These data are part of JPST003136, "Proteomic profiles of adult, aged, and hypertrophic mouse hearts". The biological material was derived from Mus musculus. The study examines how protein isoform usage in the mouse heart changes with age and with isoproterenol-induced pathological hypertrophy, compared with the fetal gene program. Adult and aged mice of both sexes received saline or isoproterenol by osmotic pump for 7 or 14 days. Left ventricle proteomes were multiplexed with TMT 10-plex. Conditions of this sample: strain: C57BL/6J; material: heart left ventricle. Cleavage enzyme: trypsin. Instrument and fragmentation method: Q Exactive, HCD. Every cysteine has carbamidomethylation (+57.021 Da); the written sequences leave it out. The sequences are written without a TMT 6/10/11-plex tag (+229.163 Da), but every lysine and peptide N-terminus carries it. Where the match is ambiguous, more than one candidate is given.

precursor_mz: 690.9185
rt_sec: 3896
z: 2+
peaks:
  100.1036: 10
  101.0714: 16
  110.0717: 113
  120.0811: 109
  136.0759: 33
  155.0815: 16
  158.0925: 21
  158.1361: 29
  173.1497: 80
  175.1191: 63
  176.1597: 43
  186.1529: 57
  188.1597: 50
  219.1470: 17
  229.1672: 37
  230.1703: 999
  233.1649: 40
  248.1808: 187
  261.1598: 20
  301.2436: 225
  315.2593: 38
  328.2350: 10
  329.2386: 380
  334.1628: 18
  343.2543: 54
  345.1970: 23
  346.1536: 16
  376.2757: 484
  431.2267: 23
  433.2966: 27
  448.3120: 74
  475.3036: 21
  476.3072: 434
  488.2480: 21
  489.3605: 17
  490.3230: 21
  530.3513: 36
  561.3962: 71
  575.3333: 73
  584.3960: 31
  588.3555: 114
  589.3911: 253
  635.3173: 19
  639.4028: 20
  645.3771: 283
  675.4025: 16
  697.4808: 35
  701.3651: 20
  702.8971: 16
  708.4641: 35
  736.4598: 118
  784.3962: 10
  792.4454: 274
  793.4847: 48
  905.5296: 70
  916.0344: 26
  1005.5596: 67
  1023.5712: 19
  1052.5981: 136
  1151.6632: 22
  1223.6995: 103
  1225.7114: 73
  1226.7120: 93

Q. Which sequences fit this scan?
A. VFIFGPDK
Reliability: high, 99%
Lower-ranked matches: none in contention

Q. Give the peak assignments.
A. 376.2757 = y1 +K, 588.3555 = y3 +PD, 645.3771 = y4 +G, 792.4454 = y5 +F, 905.5296 = y6 +I, 1052.5981 = y7 +F, 329.2386 = b1 +V, 476.3072 = b2 +F, 589.3911 = b3 +I, 736.4598 = b4 +F, 793.4847 = b5 +G, 1005.5596 = b7 +PD, 301.2436 = a1, 448.3120 = a2, 561.3962 = a3, 708.4641 = a4, 155.0815 = int. GP, 233.1649 = int. FI-CO, 261.1598 = int. FI, 120.0811 = imm F, 230.1703 = tag ion

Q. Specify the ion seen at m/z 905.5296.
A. Ion: y6. m/z: 905.5296. Corresponds to the last 6 residues (IFGPDK), charge 1+.

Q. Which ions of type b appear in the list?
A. b1, b2, b3, b4, b5 and b7.